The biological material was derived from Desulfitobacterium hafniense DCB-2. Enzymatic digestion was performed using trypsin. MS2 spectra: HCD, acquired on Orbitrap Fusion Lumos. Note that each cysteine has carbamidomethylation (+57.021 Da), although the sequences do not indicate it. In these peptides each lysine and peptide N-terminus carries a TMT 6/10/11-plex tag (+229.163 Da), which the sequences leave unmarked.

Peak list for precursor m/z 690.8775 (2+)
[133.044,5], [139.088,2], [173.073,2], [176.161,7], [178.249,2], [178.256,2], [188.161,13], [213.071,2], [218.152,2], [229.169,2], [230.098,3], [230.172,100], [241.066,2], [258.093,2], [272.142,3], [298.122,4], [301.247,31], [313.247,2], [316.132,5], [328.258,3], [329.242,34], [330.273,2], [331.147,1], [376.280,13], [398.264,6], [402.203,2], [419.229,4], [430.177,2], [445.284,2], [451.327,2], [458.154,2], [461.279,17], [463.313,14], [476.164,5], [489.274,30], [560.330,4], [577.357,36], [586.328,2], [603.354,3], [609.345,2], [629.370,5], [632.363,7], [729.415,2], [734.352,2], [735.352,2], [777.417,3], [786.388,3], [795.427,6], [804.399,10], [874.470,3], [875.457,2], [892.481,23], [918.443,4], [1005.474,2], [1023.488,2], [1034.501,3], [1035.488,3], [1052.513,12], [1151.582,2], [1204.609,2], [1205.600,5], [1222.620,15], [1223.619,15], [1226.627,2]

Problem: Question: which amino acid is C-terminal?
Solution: Lysine, K.

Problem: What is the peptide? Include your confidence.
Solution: VCPW(+31.99)NSK
Confidence: 0.90
Runners-up: none in contention

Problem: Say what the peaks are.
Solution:
376.280  y1
463.313  y2
577.357  y3
795.427  y4
892.481  y5
1052.513  y6
329.242  b1
489.274  b2
586.328  b3
804.399  b4
918.443  b5
1005.474  b6
560.330  y3-NH3
777.417  y4-H2O
874.470  y5-H2O
875.457  y5-NH3
1034.501  y6-H2O
1035.488  y6-NH3
786.388  b4-H2O
301.247  a1
461.279  a2
230.098  internal CP-CO
258.093  internal CP
316.132  internal PW(+31.99)
430.177  internal PW(+31.99)N
476.164  internal CPW(+31.99)
133.044  imm(C(cam))
230.172  cleaved tag